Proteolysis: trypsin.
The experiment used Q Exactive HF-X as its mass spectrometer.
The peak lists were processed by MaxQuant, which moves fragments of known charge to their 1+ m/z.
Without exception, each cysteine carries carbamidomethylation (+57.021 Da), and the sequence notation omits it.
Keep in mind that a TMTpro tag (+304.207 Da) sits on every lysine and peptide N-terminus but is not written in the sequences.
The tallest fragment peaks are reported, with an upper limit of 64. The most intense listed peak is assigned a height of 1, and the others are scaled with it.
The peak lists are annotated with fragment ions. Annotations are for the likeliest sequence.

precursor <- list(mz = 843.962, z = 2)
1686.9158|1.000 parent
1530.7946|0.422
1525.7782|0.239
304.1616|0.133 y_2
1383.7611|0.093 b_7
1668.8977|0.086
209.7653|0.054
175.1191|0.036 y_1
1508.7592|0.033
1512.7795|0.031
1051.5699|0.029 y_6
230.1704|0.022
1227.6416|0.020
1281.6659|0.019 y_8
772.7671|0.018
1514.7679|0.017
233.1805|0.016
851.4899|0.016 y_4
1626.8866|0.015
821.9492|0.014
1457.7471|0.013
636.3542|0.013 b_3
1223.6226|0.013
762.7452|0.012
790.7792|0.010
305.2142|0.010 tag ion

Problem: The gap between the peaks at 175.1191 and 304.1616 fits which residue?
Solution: Gap of 129.0425 observed, consistent with residue mass 129.0426 for glutamate (E).

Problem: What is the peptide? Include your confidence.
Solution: TTEAEKN[+0.9840]ER
Confidence in the match: 0.99

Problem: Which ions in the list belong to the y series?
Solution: y1, y2, y4, y6 and y8.

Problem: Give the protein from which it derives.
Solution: Moesin (MSN, A0A9F2WEY8), residues 501 to 509.

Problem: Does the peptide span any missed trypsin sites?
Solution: 1 left uncut: after K6.